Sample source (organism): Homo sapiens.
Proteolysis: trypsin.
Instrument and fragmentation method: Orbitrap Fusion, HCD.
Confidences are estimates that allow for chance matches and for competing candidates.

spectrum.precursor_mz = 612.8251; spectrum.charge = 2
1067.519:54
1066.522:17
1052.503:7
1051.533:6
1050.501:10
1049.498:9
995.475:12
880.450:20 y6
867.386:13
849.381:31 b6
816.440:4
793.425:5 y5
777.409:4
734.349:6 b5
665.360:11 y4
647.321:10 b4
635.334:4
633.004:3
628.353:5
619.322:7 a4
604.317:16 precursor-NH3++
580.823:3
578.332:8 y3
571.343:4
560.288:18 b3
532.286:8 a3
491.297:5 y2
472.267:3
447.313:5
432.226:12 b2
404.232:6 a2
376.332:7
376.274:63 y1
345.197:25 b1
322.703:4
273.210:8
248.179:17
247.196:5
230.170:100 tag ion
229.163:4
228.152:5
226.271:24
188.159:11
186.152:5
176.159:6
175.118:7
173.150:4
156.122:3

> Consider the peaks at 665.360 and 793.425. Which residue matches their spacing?
Peak-to-peak difference 128.065; matches glutamine (Q), residue mass 128.059.

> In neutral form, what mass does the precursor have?
The calculation (m/z − 1.00728) × 2 returns 1223.636 Da.

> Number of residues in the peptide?
Peptide length = 7 residues.

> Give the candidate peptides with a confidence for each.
{"(+229.16)-DSQSSDK(+229.16)": 0.99}

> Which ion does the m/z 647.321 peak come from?
m/z 647.321 represents b4, namely the first 4 residues (DSQS), charge 1+.

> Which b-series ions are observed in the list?
b1, b2, b3, b4, b5 and b6.

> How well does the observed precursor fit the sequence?
We calculate m/z 612.8272, so the error is -3.5 ppm.

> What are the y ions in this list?
y1, y2, y3, y4, y5 and y6.